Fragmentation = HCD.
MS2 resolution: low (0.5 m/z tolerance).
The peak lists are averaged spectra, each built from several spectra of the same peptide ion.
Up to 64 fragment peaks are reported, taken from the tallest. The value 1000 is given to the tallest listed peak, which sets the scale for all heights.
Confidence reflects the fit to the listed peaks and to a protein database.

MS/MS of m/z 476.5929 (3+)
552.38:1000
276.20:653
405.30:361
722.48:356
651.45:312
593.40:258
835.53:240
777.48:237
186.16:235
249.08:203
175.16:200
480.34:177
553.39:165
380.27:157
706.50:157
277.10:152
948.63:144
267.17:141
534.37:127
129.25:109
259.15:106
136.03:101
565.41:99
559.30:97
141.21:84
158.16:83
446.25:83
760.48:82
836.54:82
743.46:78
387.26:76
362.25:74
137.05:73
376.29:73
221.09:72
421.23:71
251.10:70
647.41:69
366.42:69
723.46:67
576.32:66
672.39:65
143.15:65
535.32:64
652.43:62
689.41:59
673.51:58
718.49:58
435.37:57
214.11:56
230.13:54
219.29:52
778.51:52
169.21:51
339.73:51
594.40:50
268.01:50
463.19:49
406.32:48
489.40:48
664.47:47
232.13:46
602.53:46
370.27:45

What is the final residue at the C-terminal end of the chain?
The residue is arginine (R).

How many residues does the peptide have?
It has 12 residues.

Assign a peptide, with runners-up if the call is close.
* NVEHLLAVFETR: almost certain, 99%

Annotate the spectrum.
y1-NH3 (158.16) | y1 (175.16) | a2 (186.16) | b2 (214.11) | y2-NH3 (259.15) | y2 (276.20) | b7-H2O++ (380.27) | y3-H2O (387.26) | y3 (405.30) | y3 isotope (406.32) | b4 (480.34) | y4-H2O or y9-H2O++ (534.37) | y4 (552.38) | y4 isotope (553.39) | a5 (565.41) | b5-NH3 (576.32) | b5 (593.40) | b5 isotope (594.40) | y5 (651.45) | y5 isotope (652.43) | b6-NH3 (689.41) | b6 (706.50) | y6 (722.48) | y6 isotope (723.46) | b7-NH3 (760.48) | b7 (777.48) | b7 isotope (778.51) | y7 (835.53) | y7 isotope (836.54) | y8 (948.63)

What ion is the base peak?
The m/z 552.38 peak is y4, meaning the last 4 residues (FETR), charge 1+.